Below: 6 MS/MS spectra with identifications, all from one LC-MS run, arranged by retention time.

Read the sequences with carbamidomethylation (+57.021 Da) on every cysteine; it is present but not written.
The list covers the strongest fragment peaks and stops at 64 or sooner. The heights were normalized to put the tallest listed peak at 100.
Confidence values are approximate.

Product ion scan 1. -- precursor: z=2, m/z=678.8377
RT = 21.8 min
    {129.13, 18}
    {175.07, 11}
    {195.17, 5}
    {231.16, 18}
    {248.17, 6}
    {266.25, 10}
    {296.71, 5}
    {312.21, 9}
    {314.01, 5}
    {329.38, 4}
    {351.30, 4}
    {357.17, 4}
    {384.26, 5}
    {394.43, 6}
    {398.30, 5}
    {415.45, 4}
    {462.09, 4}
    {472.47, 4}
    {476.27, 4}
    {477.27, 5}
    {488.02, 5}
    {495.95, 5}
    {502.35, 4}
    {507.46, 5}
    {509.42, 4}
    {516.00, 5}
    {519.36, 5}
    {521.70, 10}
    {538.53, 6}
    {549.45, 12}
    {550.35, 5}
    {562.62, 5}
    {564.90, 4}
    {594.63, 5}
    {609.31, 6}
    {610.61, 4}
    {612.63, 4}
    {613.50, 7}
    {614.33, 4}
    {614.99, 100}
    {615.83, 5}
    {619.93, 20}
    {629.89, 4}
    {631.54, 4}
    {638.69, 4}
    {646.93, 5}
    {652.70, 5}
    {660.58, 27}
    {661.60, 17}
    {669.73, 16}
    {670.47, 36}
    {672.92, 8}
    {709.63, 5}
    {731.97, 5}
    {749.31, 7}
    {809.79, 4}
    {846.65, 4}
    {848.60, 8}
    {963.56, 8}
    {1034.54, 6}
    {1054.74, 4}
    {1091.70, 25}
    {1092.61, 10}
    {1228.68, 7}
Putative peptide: KHGADVSMLGADR (prob. 99%)
What each peak is:
    {129.13, 18} ?
    {175.07, 11} y1
    {195.17, 5} ?
    {231.16, 18} ?
    {248.17, 6} b2-H2O
    {266.25, 10} b2
    {296.71, 5} ?
    {312.21, 9} ?
    {314.01, 5} ?
    {329.38, 4} ?
    {351.30, 4} ?
    {357.17, 4} ?
    {384.26, 5} ?
    {394.43, 6} b4
    {398.30, 5} ?
    {415.45, 4} ?
    {462.09, 4} ?
    {472.47, 4} ?
    {476.27, 4} ?
    {477.27, 5} ?
    {488.02, 5} ?
    {495.95, 5} ?
    {502.35, 4} ?
    {507.46, 5} ?
    {509.42, 4} b5
    {516.00, 5} ?
    {519.36, 5} ?
    {521.70, 10} ?
    {538.53, 6} ?
    {549.45, 12} ?
    {550.35, 5} ?
    {562.62, 5} ?
    {564.90, 4} ?
    {594.63, 5} ?
    {609.31, 6} ?
    {610.61, 4} ?
    {612.63, 4} ?
    {613.50, 7} ?
    {614.33, 4} ?
    {614.99, 100} y12(2+)
    {615.83, 5} ?
    {619.93, 20} ?
    {629.89, 4} ?
    {631.54, 4} ?
    {638.69, 4} ?
    {646.93, 5} ?
    {652.70, 5} ?
    {660.58, 27} ?
    {661.60, 17} ?
    {669.73, 16} precursor-H2O(2+)
    {670.47, 36} ?
    {672.92, 8} ?
    {709.63, 5} ?
    {731.97, 5} ?
    {749.31, 7} ?
    {809.79, 4} ?
    {846.65, 4} ?
    {848.60, 8} y8
    {963.56, 8} y9
    {1034.54, 6} y10
    {1054.74, 4} ?
    {1091.70, 25} y11
    {1092.61, 10} y11+i
    {1228.68, 7} y12

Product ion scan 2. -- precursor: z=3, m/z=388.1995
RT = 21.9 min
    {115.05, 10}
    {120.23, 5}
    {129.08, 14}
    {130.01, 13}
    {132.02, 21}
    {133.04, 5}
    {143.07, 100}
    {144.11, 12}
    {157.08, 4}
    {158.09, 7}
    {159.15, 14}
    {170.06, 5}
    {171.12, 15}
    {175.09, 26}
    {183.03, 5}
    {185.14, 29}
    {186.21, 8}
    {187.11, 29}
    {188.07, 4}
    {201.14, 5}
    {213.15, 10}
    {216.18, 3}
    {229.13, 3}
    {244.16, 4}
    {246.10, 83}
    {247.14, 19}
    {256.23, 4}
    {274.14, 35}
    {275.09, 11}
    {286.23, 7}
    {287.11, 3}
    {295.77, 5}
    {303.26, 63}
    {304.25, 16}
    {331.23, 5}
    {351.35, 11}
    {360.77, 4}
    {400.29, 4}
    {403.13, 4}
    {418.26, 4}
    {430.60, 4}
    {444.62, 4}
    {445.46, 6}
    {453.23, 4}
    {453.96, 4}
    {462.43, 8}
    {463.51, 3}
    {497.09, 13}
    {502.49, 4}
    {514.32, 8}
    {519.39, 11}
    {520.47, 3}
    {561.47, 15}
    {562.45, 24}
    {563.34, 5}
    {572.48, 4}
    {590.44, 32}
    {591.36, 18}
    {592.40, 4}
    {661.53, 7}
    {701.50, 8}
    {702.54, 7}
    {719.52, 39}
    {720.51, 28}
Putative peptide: AVSWEATDKR (prob. 99%)
What each peak is:
    {115.05, 10} ?
    {120.23, 5} ?
    {129.08, 14} ?
    {130.01, 13} ?
    {132.02, 21} ?
    {133.04, 5} ?
    {143.07, 100} a2
    {144.11, 12} ?
    {157.08, 4} ?
    {158.09, 7} ?
    {159.15, 14} imm. W
    {170.06, 5} ?
    {171.12, 15} b2
    {175.09, 26} y1
    {183.03, 5} ?
    {185.14, 29} ?
    {186.21, 8} ?
    {187.11, 29} ?
    {188.07, 4} ?
    {201.14, 5} ?
    {213.15, 10} ?
    {216.18, 3} ?
    {229.13, 3} ?
    {244.16, 4} ?
    {246.10, 83} ?
    {247.14, 19} ?
    {256.23, 4} ?
    {274.14, 35} ?
    {275.09, 11} ?
    {286.23, 7} ?
    {287.11, 3} ?
    {295.77, 5} y5(2+)
    {303.26, 63} y2
    {304.25, 16} ?
    {331.23, 5} ?
    {351.35, 11} y6-H2O(2+)
    {360.77, 4} ?
    {400.29, 4} y3-H2O
    {403.13, 4} ?
    {418.26, 4} y3
    {430.60, 4} ?
    {444.62, 4} ?
    {445.46, 6} ?
    {453.23, 4} ?
    {453.96, 4} ?
    {462.43, 8} ?
    {463.51, 3} ?
    {497.09, 13} y8(2+)
    {502.49, 4} ?
    {514.32, 8} ?
    {519.39, 11} y4
    {520.47, 3} y4+i
    {561.47, 15} ?
    {562.45, 24} ?
    {563.34, 5} ?
    {572.48, 4} ?
    {590.44, 32} y5
    {591.36, 18} ?
    {592.40, 4} ?
    {661.53, 7} ?
    {701.50, 8} ?
    {702.54, 7} ?
    {719.52, 39} y6
    {720.51, 28} ?

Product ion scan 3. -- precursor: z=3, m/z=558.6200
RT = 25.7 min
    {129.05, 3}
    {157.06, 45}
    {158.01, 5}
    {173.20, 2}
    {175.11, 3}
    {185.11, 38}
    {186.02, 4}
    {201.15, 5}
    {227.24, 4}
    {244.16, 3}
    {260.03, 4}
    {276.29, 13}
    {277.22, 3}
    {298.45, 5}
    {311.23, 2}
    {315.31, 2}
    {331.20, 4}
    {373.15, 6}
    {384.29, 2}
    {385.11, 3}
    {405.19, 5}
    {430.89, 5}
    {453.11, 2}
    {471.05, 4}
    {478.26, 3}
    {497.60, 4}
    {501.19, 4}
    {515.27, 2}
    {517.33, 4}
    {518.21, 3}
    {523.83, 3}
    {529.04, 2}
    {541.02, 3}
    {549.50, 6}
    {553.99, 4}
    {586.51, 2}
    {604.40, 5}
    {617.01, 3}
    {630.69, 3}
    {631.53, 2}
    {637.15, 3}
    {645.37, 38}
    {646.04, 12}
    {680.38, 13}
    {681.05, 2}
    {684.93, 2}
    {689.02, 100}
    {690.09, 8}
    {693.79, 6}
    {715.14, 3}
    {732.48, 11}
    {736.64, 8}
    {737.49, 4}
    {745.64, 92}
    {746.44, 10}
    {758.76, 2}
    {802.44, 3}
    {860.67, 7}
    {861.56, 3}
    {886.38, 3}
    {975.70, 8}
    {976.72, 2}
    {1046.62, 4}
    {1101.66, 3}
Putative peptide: ALLSGDAADKQQAETR (prob. 99%)
What each peak is:
    {129.05, 3} ?
    {157.06, 45} a2 or y1-H2O
    {158.01, 5} ?
    {173.20, 2} ?
    {175.11, 3} y1
    {185.11, 38} b2
    {186.02, 4} ?
    {201.15, 5} ?
    {227.24, 4} ?
    {244.16, 3} ?
    {260.03, 4} ?
    {276.29, 13} y2
    {277.22, 3} ?
    {298.45, 5} b3
    {311.23, 2} ?
    {315.31, 2} ?
    {331.20, 4} ?
    {373.15, 6} ?
    {384.29, 2} ?
    {385.11, 3} ?
    {405.19, 5} y3
    {430.89, 5} ?
    {453.11, 2} ?
    {471.05, 4} ?
    {478.26, 3} ?
    {497.60, 4} ?
    {501.19, 4} ?
    {515.27, 2} ?
    {517.33, 4} ?
    {518.21, 3} ?
    {523.83, 3} y9(2+)
    {529.04, 2} ?
    {541.02, 3} ?
    {549.50, 6} ?
    {553.99, 4} ?
    {586.51, 2} ?
    {604.40, 5} y5
    {617.01, 3} y11(2+)
    {630.69, 3} ?
    {631.53, 2} ?
    {637.15, 3} ?
    {645.37, 38} y12(2+)
    {646.04, 12} ?
    {680.38, 13} ?
    {681.05, 2} ?
    {684.93, 2} ?
    {689.02, 100} y13(2+)
    {690.09, 8} ?
    {693.79, 6} ?
    {715.14, 3} ?
    {732.48, 11} y6
    {736.64, 8} ?
    {737.49, 4} ?
    {745.64, 92} y14(2+)
    {746.44, 10} ?
    {758.76, 2} ?
    {802.44, 3} ?
    {860.67, 7} y7
    {861.56, 3} y7+i
    {886.38, 3} ?
    {975.70, 8} y8
    {976.72, 2} y8+i
    {1046.62, 4} y9
    {1101.66, 3} ?

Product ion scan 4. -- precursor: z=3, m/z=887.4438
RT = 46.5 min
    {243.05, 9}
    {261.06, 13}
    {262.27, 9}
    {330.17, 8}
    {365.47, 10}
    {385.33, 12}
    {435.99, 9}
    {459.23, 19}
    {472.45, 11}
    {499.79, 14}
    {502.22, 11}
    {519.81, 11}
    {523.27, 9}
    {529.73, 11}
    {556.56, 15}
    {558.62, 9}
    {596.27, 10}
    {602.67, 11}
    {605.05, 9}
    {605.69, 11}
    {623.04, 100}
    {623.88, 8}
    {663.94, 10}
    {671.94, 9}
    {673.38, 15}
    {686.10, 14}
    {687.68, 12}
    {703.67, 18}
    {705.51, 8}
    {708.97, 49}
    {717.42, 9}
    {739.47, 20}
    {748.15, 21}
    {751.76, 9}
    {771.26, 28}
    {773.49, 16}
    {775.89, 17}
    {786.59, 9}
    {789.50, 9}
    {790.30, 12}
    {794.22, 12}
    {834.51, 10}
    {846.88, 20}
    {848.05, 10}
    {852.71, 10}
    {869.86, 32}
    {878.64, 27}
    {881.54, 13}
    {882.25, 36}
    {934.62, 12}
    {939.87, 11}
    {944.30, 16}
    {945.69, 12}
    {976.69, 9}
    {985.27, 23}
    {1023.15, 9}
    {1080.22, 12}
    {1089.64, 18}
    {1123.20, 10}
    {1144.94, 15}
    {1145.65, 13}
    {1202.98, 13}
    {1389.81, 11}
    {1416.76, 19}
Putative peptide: AYRKPGTLELDPTSGEGVATDETPR (prob. 90%)
What each peak is:
    {243.05, 9} ?
    {261.06, 13} ?
    {262.27, 9} ?
    {330.17, 8} ?
    {365.47, 10} ?
    {385.33, 12} ?
    {435.99, 9} ?
    {459.23, 19} ?
    {472.45, 11} ?
    {499.79, 14} ?
    {502.22, 11} y4
    {519.81, 11} ?
    {523.27, 9} ?
    {529.73, 11} ?
    {556.56, 15} ?
    {558.62, 9} ?
    {596.27, 10} ?
    {602.67, 11} ?
    {605.05, 9} ?
    {605.69, 11} ?
    {623.04, 100} b11(2+)
    {623.88, 8} ?
    {663.94, 10} ?
    {671.94, 9} ?
    {673.38, 15} b6
    {686.10, 14} ?
    {687.68, 12} ?
    {703.67, 18} ?
    {705.51, 8} ?
    {708.97, 49} y14(2+)
    {717.42, 9} ?
    {739.47, 20} ?
    {748.15, 21} ?
    {751.76, 9} ?
    {771.26, 28} ?
    {773.49, 16} ?
    {775.89, 17} ?
    {786.59, 9} ?
    {789.50, 9} y7
    {790.30, 12} ?
    {794.22, 12} b15(2+)
    {834.51, 10} ?
    {846.88, 20} ?
    {848.05, 10} ?
    {852.71, 10} ?
    {869.86, 32} ?
    {878.64, 27} ?
    {881.54, 13} precursor-H2O(3+)
    {882.25, 36} precursor-NH3(3+)
    {934.62, 12} ?
    {939.87, 11} ?
    {944.30, 16} y18(2+)
    {945.69, 12} ?
    {976.69, 9} ?
    {985.27, 23} ?
    {1023.15, 9} ?
    {1080.22, 12} b21(2+)
    {1089.64, 18} ?
    {1123.20, 10} ?
    {1144.94, 15} b22(2+)
    {1145.65, 13} ?
    {1202.98, 13} ?
    {1389.81, 11} ?
    {1416.76, 19} y14

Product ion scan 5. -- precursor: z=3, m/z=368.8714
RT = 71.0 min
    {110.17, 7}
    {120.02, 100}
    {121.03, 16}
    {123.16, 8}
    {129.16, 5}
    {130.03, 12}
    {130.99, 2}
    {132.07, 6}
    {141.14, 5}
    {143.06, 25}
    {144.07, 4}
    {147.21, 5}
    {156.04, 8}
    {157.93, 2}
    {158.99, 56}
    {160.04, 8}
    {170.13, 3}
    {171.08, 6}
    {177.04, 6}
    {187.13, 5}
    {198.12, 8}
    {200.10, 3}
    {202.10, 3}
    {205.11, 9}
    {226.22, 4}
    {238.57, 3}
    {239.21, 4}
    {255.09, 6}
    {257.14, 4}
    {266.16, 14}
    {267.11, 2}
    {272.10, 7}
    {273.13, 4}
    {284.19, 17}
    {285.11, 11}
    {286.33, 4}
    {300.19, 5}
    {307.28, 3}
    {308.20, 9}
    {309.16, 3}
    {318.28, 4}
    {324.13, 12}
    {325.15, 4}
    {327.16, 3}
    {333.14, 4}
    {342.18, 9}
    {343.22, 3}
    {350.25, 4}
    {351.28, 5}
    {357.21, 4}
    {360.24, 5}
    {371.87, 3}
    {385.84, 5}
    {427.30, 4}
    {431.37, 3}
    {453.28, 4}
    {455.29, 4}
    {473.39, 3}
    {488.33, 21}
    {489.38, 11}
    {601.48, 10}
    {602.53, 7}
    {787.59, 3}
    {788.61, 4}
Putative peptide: FGLWLGFHK (prob. 99%)
What each peak is:
    {110.17, 7} imm. H
    {120.02, 100} imm. F
    {121.03, 16} ?
    {123.16, 8} ?
    {129.16, 5} ?
    {130.03, 12} y1-NH3
    {130.99, 2} ?
    {132.07, 6} ?
    {141.14, 5} ?
    {143.06, 25} ?
    {144.07, 4} ?
    {147.21, 5} y1
    {156.04, 8} ?
    {157.93, 2} ?
    {158.99, 56} imm. W
    {160.04, 8} ?
    {170.13, 3} ?
    {171.08, 6} ?
    {177.04, 6} ?
    {187.13, 5} b2-H2O
    {198.12, 8} ?
    {200.10, 3} ?
    {202.10, 3} ?
    {205.11, 9} b2
    {226.22, 4} ?
    {238.57, 3} ?
    {239.21, 4} ?
    {255.09, 6} ?
    {257.14, 4} ?
    {266.16, 14} y2-H2O
    {267.11, 2} ?
    {272.10, 7} ?
    {273.13, 4} ?
    {284.19, 17} y2
    {285.11, 11} ?
    {286.33, 4} ?
    {300.19, 5} ?
    {307.28, 3} ?
    {308.20, 9} ?
    {309.16, 3} ?
    {318.28, 4} b3
    {324.13, 12} ?
    {325.15, 4} ?
    {327.16, 3} ?
    {333.14, 4} ?
    {342.18, 9} ?
    {343.22, 3} ?
    {350.25, 4} ?
    {351.28, 5} ?
    {357.21, 4} ?
    {360.24, 5} ?
    {371.87, 3} ?
    {385.84, 5} ?
    {427.30, 4} ?
    {431.37, 3} y3
    {453.28, 4} ?
    {455.29, 4} ?
    {473.39, 3} ?
    {488.33, 21} y4
    {489.38, 11} ?
    {601.48, 10} y5
    {602.53, 7} ?
    {787.59, 3} y6
    {788.61, 4} ?

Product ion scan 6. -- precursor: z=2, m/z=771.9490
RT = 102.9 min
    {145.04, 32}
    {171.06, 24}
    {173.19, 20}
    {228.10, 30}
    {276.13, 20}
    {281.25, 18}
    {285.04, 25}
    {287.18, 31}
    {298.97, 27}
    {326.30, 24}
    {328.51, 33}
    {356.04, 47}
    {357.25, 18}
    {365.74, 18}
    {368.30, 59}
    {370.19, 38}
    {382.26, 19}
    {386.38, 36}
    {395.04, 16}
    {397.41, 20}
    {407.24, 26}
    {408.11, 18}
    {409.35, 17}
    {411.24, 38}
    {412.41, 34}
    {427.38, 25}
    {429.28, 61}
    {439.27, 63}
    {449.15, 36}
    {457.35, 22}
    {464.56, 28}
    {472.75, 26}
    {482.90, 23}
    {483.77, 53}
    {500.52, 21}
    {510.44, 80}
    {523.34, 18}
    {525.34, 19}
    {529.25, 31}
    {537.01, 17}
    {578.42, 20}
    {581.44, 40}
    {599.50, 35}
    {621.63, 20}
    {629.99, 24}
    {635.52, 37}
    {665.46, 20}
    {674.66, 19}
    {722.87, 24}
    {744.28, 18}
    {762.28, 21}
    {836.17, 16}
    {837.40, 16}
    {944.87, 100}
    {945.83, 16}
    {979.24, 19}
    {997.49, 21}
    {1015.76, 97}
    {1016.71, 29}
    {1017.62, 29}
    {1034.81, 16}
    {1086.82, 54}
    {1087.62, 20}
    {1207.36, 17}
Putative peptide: ATGGGLAAPIVLDFLK (prob. 90%)
What each peak is:
    {145.04, 32} ?
    {171.06, 24} ?
    {173.19, 20} b2
    {228.10, 30} ?
    {276.13, 20} ?
    {281.25, 18} ?
    {285.04, 25} ?
    {287.18, 31} b4
    {298.97, 27} ?
    {326.30, 24} b5-H2O
    {328.51, 33} ?
    {356.04, 47} ?
    {357.25, 18} ?
    {365.74, 18} ?
    {368.30, 59} ?
    {370.19, 38} ?
    {382.26, 19} ?
    {386.38, 36} ?
    {395.04, 16} ?
    {397.41, 20} ?
    {407.24, 26} ?
    {408.11, 18} ?
    {409.35, 17} ?
    {411.24, 38} ?
    {412.41, 34} ?
    {427.38, 25} ?
    {429.28, 61} ?
    {439.27, 63} b6-H2O
    {449.15, 36} ?
    {457.35, 22} b6
    {464.56, 28} ?
    {472.75, 26} ?
    {482.90, 23} ?
    {483.77, 53} ?
    {500.52, 21} ?
    {510.44, 80} b7-H2O
    {523.34, 18} ?
    {525.34, 19} ?
    {529.25, 31} ?
    {537.01, 17} ?
    {578.42, 20} ?
    {581.44, 40} b8-H2O
    {599.50, 35} b8
    {621.63, 20} ?
    {629.99, 24} ?
    {635.52, 37} y5
    {665.46, 20} ?
    {674.66, 19} ?
    {722.87, 24} ?
    {744.28, 18} ?
    {762.28, 21} ?
    {836.17, 16} ?
    {837.40, 16} ?
    {944.87, 100} y8
    {945.83, 16} y8+i
    {979.24, 19} ?
    {997.49, 21} ?
    {1015.76, 97} y9
    {1016.71, 29} y9+i
    {1017.62, 29} ?
    {1034.81, 16} ?
    {1086.82, 54} y10
    {1087.62, 20} y10+i
    {1207.36, 17} ?

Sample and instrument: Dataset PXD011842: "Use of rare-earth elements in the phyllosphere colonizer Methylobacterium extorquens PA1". Taxon: Methylorubrum extorquens PA1. Conditions of this sample: strain: PA1; material: bacterial cells. The digest was prepared with trypsin. Spectra were acquired by HCD fragmentation; the instrument was Orbitrap Fusion. Fragment masses are of low resolution, good to about 0.5 m/z.